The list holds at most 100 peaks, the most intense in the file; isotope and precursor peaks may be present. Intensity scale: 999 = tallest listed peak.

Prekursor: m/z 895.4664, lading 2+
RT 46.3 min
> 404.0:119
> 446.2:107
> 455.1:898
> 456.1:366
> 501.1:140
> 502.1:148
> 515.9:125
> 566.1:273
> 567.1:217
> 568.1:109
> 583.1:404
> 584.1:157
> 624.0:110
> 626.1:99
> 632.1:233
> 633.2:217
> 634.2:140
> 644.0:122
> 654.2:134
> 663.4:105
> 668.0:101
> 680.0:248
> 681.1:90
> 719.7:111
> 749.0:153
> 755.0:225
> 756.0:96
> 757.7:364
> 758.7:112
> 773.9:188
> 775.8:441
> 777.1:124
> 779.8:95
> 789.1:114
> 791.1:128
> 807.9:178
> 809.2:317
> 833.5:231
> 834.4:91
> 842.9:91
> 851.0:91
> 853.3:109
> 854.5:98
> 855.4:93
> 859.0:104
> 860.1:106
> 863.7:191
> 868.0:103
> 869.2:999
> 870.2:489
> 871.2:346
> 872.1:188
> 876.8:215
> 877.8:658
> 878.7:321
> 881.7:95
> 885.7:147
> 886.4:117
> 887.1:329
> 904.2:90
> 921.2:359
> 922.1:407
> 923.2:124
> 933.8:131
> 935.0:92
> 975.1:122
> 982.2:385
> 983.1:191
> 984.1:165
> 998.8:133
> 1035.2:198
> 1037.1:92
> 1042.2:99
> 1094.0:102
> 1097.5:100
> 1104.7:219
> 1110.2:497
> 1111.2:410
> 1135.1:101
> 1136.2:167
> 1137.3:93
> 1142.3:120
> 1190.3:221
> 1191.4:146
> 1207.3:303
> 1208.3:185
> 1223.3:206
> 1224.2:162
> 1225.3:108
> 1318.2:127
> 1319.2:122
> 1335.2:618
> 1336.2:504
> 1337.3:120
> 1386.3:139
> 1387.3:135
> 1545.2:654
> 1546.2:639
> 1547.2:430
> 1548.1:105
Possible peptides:
1. FQQYLQINTAQPNPK, 0.99
Chemical formula: C81H124N22O24
Neutral mass: 1788.918 Da
Annotation: {"404.0": "b3", "455.1": "y4", "456.1": "y4 13C", "566.1": "y5-NH3", "583.1": "y5", "584.1": "y5 13C", "654.2": "y6", "680.0": "b5", "681.1": "b5 13C", "755.0": "y7", "756.0": "y7 13C", "757.7": "y13^2+", "791.1": "b6-NH3", "869.2": "y8", "870.2": "y8 13C", "886.4": "precursor-H2O^2+", "887.1": "precursor-NH3^2+", "904.2": "b7-NH3", "921.2": "b7", "982.2": "y9", "983.1": "y9 13C", "1035.2": "b8", "1110.2": "y10", "1111.2": "y10 13C", "1136.2": "b9", "1137.3": "b9 13C", "1190.3": "b10-NH3", "1191.4": "b10-NH3 13C", "1207.3": "b10", "1208.3": "b10 13C", "1223.3": "y11", "1224.2": "y11 13C", "1335.2": "b11", "1336.2": "b11 13C", "1386.3": "y12", "1387.3": "y12 13C"}

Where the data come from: Digest: trypsin. Fragmentation by CID. The fragment scans are low resolution (about ±0.5 m/z).